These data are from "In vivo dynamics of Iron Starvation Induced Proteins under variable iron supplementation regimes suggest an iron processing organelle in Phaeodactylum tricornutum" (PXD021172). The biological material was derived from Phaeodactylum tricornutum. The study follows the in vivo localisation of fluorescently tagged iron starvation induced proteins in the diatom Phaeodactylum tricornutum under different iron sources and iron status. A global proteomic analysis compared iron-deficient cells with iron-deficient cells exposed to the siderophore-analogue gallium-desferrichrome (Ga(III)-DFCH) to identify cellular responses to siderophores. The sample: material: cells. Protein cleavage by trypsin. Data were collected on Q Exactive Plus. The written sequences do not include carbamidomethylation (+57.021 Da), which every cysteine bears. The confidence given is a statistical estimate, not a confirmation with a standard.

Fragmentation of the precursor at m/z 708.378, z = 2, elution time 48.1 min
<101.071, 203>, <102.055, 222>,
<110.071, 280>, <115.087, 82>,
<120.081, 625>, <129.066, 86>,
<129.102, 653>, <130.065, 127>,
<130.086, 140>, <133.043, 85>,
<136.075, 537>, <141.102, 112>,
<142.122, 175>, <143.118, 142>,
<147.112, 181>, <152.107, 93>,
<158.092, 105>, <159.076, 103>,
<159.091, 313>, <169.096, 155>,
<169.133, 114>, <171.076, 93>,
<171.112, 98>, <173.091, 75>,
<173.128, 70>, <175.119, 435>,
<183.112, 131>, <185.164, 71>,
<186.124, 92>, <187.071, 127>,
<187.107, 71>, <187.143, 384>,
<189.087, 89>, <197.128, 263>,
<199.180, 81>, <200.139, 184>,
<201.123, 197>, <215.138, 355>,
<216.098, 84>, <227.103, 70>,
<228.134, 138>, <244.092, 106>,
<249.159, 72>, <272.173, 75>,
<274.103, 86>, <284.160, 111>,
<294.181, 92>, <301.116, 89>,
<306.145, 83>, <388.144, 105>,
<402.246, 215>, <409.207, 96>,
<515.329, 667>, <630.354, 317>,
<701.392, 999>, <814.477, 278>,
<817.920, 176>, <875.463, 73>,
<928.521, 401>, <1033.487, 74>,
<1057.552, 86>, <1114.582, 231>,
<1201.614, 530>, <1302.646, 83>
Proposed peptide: LTSGENIADLGGLR
Confidence: secure, 99%
Molecular formula: C59H102N18O22
Theoretical neutral mass: 1414.7416 Da
Share of listed intensity explained: 56%
Bonds covered: 11 of 13
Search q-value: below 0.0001
From protein: Zincin (PHATRDRAFT_49707, B7GBM4)
Protein positions: 639-652
Observed mass: 1414.741 Da
Fragment annotation: Imm-E = 102.055 | internal LG-28 = 143.118 | y(1)-17 = 158.092 | internal GE-28 = 159.076 | internal TS-18 = 171.076 | internal LG = 171.112 | y(1) = 175.119 | internal GE = 187.071 | a(2) = 187.143 | internal TS = 189.087 | b(2)-18 = 197.128 | internal NI-28 = 200.139 | b(2) = 215.138 | internal EN-28 = 216.098 | internal NI = 228.134 | internal EN = 244.092 | internal SGE = 274.103 | b(3)-18 = 284.160 | internal GEN = 301.116 | internal SGEN = 388.144 | y(4) = 402.246 | y(5) = 515.329 | y(6) = 630.354 | y(7) = 701.392 | y(8) = 814.477 | y(9) = 928.521 | y(10) = 1057.552 | y(11) = 1114.582 | y(12) = 1201.614 | y(13) = 1302.646